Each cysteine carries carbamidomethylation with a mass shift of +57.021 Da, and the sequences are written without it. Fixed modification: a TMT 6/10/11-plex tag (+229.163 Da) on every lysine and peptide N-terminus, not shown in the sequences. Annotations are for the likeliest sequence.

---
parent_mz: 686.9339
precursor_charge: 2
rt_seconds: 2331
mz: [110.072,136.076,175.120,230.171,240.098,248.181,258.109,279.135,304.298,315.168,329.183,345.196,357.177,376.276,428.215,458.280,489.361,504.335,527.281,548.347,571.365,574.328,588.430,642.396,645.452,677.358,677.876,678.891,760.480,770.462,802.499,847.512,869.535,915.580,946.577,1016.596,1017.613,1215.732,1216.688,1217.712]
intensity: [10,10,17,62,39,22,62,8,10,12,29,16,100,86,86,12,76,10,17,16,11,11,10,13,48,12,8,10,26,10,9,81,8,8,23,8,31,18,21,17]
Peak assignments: 376.276 is y1 +K; 504.335 is y2 +Q; 802.499 is y5 +AQV; 915.580 is y6 +L; 345.196 is b1 +D; 458.280 is b2 +I; 571.365 is b3 +L; 642.396 is b4 +A; 770.462 is b5 +Q; 869.535 is b6 +V; 230.171 is tag ion
Peptide: DILAQVQK
Match probability: 0.99
Mods: only the fixed ones; Elemental formula: C56[13C]8H111N13[15N]2O17; Theoretical neutral mass: 1371.8491 Da; Bond coverage: 7 of 7; Neutral mass: 1371.853 Da; Order not fixed by the main ion series: none

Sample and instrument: The material is from Rattus norvegicus. Recorded for this sample: material: adenohypophysis; multiplexed conditions: negative control and GnRH (gonadorelin) treated. Digestion protease: trypsin. Tandem mass spectra were obtained on Q Exactive HF by means of HCD fragmentation.